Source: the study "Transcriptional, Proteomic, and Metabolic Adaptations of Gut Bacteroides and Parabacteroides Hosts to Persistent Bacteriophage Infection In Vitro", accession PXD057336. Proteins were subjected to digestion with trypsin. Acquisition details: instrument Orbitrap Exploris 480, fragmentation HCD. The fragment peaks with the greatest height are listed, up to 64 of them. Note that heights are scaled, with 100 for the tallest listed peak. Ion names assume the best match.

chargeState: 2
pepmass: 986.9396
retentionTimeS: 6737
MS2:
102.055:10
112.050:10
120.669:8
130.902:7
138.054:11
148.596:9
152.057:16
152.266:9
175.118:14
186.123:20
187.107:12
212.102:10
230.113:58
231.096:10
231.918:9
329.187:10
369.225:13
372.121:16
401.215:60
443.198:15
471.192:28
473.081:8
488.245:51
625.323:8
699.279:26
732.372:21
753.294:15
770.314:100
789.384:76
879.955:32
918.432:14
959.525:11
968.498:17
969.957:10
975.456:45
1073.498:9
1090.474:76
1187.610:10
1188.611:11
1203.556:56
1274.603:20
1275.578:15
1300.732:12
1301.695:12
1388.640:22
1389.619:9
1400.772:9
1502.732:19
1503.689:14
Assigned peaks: 102.055 is Imm-E, 175.118 is y1, 372.121 is b3, 401.215 is y3, 443.198 is a4, 471.192 is b4, 488.245 is y4, 699.279 is b6, 732.372 is y6, 753.294 is b7-NH3, 770.314 is b7, 789.384 is y7, 918.432 is y8, 975.456 is y9, 1090.474 is y10, 1203.556 is y11, 1274.603 is y12, 1388.640 is y13
Match: C[Pyro-carbamidomethyl]IDVNNALDGEGPFSPER (leaning, 70%) / something unlisted (doubtful, 30%)